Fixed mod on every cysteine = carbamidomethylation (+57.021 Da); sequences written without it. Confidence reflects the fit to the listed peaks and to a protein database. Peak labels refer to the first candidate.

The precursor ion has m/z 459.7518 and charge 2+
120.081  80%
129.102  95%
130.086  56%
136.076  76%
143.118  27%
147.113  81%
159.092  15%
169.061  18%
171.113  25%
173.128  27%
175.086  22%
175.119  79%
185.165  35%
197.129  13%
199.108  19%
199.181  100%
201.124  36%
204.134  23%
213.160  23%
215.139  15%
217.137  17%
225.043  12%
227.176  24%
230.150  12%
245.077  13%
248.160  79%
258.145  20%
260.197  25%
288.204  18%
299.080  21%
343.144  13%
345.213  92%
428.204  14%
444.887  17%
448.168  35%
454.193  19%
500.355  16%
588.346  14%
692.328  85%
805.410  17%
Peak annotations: y1 147.113, y2 248.160, y3 345.213, y6 692.328, y7 805.410, b2 227.176, y1-H2O 129.102, y1-NH3 130.086, y2-H2O 230.150, a2 199.181
Best match: LLTMDPTK - confident
Formula: C40H71N9O13S | Theoretical neutral mass: 917.4892 Da | Mass error: -0.2 ppm | Backbone bonds with an ion: 5 of 7 | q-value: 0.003 | Source protein: Cyclin-dependent kinase 19 (CDK19, Q9BWU1) | Taxon: Homo sapiens | Precursor neutral mass: 917.489 Da

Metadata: The sample derives from Homo sapiens. Experimental condition: strain: MOLM-14; material: cells; genotype: NRAS G12C; extract: multiplexed kinase inhibitor bead enrichment. Proteolytic enzyme: trypsin. The fragmentation method was HCD, and the measurements were made on Q Exactive HF.